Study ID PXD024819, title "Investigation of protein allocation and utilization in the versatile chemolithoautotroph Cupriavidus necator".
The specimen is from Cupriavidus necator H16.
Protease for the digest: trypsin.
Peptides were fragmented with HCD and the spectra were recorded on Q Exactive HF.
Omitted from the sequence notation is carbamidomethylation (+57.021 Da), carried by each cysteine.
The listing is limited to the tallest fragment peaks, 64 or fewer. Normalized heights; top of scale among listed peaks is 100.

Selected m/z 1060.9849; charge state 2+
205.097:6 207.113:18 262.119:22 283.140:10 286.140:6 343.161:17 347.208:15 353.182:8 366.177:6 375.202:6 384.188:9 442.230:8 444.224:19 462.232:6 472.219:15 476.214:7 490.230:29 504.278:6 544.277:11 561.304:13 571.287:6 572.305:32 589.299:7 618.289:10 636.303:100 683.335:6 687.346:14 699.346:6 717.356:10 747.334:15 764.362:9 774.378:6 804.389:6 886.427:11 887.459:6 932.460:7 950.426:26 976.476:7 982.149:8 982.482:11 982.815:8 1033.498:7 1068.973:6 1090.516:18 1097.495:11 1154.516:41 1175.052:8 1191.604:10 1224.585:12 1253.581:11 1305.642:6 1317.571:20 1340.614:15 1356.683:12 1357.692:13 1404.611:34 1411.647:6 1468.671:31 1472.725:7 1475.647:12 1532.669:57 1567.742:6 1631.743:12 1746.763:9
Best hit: FGGLDVGASYGFGEQPGSM(+15.99)TK
How sure: very high, 99%
Other candidates: none
Modified residues: oxidation on M19
Formula: C93H137N23O32S
Theoretical neutral mass: 2119.9521 Da
Precursor mass error: +1.5 ppm
Intensity explained: 74%
Organism: Cupriavidus necator
Observed mass: 2119.955 Da
Peak annotations:
ion	m/z
y6	636.30
y7	764.36
y9	950.43
y10	1097.50
y11	1154.52
y12	1317.57
y13	1404.61
y14	1475.65
y15	1532.67
y16	1631.74
y17	1746.76
b2	205.10
b3	262.12
b4	375.20
b5	490.23
b6	589.30
b8	717.36
b9	804.39
y6-CH4SO	572.31
y6-H2O	618.29
y7-NH3	747.33
y9-CH4SO	886.43
y10-CH4SO	1033.50
y11-CH4SO	1090.52
y12-CH4SO	1253.58
y13-CH4SO	1340.61
y14-CH4SO	1411.65
y15-CH4SO	1468.67
y16-CH4SO	1567.74
b5-H2O	472.22
b6-H2O	571.29
b8-H2O	699.35
a4	347.21
a5	462.23
a6	561.30
QPG internal	283.14
GLD internal	286.14
GGLD internal	343.16
Another precursor seems to contribute: SFPANTIVVLHACCHNPTGVDLSPEQWK, 3+, precursor 1059.85. Ions: y5 687.35, y6 774.38, y7 887.46, y12 1356.68